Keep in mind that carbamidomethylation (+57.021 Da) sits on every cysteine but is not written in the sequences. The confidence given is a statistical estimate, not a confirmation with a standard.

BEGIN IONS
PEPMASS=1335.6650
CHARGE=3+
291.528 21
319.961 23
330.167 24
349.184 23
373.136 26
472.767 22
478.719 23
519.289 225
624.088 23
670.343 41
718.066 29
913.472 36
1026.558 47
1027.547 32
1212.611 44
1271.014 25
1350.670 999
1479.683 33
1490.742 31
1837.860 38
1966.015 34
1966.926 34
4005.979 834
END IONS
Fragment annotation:
330.17 → internal LSE
349.18 → y3
373.14 → internal QDE
519.29 → y5
670.34 → b7
913.47 → b9
1026.56 → b10
1212.61 → b12
1350.67 → y13
Top hit: ALGLEADKDIADSVSLSELIQDELEPSFEKAGDVASSR (low, 60%)
Observed mass: 4003.973 Da

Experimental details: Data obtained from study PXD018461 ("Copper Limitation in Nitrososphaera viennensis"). Taxonomy: Nitrososphaera viennensis EN76. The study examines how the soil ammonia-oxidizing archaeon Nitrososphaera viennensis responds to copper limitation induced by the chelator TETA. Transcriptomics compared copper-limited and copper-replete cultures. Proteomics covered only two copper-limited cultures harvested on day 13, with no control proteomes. Recorded for this sample: strain: EN76; material: cells; treatment: copper limitation (TETA chelator); time: 13 days; extract: TRIzol protein extract. The protease used was trypsin. Spectrometer: Q Exactive Plus. Fragment m/z values are singly charged equivalents where a charge could be assigned, and as recorded otherwise.